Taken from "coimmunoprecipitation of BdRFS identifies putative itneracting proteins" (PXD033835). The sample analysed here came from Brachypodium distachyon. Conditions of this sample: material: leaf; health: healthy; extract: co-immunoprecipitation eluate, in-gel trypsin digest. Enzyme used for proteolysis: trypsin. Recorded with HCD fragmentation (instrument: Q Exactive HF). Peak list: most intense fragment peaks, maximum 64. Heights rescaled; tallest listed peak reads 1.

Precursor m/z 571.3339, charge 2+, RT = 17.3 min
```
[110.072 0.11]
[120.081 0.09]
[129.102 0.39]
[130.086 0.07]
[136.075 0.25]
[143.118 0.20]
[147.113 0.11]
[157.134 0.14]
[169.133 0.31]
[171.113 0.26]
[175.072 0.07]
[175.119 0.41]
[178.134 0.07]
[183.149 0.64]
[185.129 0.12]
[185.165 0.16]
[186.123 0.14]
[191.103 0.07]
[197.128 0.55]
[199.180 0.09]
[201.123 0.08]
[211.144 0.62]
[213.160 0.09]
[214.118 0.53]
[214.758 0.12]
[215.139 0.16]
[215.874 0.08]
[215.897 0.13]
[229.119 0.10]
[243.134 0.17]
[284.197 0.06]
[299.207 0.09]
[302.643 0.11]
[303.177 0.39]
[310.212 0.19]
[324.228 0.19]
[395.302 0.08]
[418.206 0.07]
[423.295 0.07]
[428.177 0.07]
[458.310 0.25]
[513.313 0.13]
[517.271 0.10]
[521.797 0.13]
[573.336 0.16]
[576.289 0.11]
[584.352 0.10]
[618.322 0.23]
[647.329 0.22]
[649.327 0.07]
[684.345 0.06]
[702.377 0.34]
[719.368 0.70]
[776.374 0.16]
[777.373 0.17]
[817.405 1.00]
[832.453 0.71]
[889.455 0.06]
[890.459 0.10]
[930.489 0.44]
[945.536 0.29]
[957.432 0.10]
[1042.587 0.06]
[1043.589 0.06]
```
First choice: VPIITTVDGAR
How sure: 99%
Chemical formula: C50H88N14O16
Calculated mass: 1140.6503 Da
Protein match: Carbamoyl phosphate synthase arginine-specific large chain, chloroplastic (LOC100839092, I1HNQ9)
Residues: 1123-1133
Species: Brachypodium distachyon
Neutral mass: 1140.653 Da
Residues the ladder does not order: G9-A10
Identified fragments:
175.119,y1
303.177,y3
418.206,y4
517.271,y5
618.322,y6
719.368,y7
832.453,y8
945.536,y9
1042.587,y10
521.797,y10 2+
197.128,b2
310.212,b3
423.295,b4
169.133,a2
395.302,a4
324.228,int(PII)
1043.589,y10 iso1